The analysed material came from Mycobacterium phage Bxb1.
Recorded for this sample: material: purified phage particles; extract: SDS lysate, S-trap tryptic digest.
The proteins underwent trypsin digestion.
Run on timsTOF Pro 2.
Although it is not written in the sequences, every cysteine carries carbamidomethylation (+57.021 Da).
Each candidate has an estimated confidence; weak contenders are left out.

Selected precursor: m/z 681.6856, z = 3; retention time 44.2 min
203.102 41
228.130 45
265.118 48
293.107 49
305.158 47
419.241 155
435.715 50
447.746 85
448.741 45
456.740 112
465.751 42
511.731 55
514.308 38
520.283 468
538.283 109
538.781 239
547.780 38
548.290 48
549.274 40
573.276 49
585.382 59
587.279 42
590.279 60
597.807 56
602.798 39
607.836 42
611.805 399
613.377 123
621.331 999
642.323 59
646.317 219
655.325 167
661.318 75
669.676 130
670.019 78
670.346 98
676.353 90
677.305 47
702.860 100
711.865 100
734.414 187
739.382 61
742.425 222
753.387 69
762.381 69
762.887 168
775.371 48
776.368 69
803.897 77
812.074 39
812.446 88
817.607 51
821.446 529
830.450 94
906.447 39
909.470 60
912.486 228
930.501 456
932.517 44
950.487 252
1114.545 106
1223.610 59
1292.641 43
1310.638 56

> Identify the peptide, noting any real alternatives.
1. RPLFVESTYESLTTPFR: almost certain

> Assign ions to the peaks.
621.33 [y5], 821.45 [y7], 520.28 [y4], 930.50 [b8], 611.81 [b10++], 950.49 [y8], 538.78 [b9-NH3++], 912.49 [b8-H2O], 742.43 [b6], 646.32 [b11-H2O++], 734.41 [y6], 655.33 [b11++], 419.24 [y3], 613.38 [b5], 456.74 [b8-H2O++], 538.28 [b9-H2O++], 702.86 [b12-H2O++], 711.87 [b12++], 803.90 [b14-H2O++], 753.39 [b13-H2O++], 762.38 [b13++], 585.38 [a5], 642.32 [y11-H2O++], 265.12 [int. TY], 305.16 [y2-NH3], 465.75 [b8++], 203.10 [int. TT], 602.80 [b10-H2O++], 514.31 [b4]

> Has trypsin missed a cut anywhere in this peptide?
Missed cleavages: none.

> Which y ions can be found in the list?
y3, y4, y5, y6, y7 and y8.

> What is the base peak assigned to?
The ion y5 accounts for m/z 621.331: the last 5 residues (TTPFR), charge 1+.

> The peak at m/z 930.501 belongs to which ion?
m/z 930.501 is due to b8, that is, the first 8 residues (RPLFVEST), charge 1+.